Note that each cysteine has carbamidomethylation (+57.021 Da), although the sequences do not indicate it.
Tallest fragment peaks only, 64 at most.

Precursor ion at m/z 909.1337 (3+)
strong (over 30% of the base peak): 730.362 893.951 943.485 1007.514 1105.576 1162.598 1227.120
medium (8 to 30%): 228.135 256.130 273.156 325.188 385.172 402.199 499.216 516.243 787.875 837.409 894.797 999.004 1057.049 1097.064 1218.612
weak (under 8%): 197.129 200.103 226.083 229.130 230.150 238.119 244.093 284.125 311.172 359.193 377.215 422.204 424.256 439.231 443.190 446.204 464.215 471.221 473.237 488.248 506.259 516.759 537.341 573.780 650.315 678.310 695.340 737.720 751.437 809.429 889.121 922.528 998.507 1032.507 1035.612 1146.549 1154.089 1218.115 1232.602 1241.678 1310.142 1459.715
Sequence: TK[Carbamyl]ENPVQVLVDALENSGPREETTR
ID confidence: 0.90
Other possibilities: nothing close
Modified residues: carbamylation on K2
Molecular formula: C113H189N35O43
Calculated mass: 2724.3679 Da
Intensity explained: 87%
Observed mass: 2724.379 Da
Fragment annotation:
ion	m/z
int. PV	197.129
int. EN-18	226.083
int. VQ	228.135
int. EN	244.093
b2-17	256.130
b2	273.156
int. NPV	311.172
int. PVQ	325.188
y3	377.215
b3-17	385.172
b3	402.199
int. PVQV	424.256
int. NPVQ	439.231
y8^2	473.237
y4-18	488.248
b4-17	499.216
y4	506.259
b4	516.243
y9^2	516.759
int. PVQVL	537.341
y10^2	573.780
b6-17	695.340
y13^2	730.362
y14^2	787.875
y15^2	837.409
y16^2	893.951
y17^2	943.485
y18-18^2	998.507
y18-17^2	999.004
y18^2	1007.514
y9	1032.507
y19^2	1057.049
y20-17^2	1097.064
y20^2	1105.576
y10	1146.549
y21-17^2	1154.089
y21^2	1162.598
y22-18^2	1218.115
y22-17^2	1218.612
y22^2	1227.120
y13	1459.715

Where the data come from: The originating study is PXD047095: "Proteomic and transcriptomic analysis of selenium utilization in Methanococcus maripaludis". The sample is from Methanococcus maripaludis. The sample: strain: JJ (DSM 2067); genome: CP026606; material: cells; medium: McSe medium. Proteolytic enzyme: trypsin. Spectra were acquired by HCD fragmentation; the instrument was Q Exactive.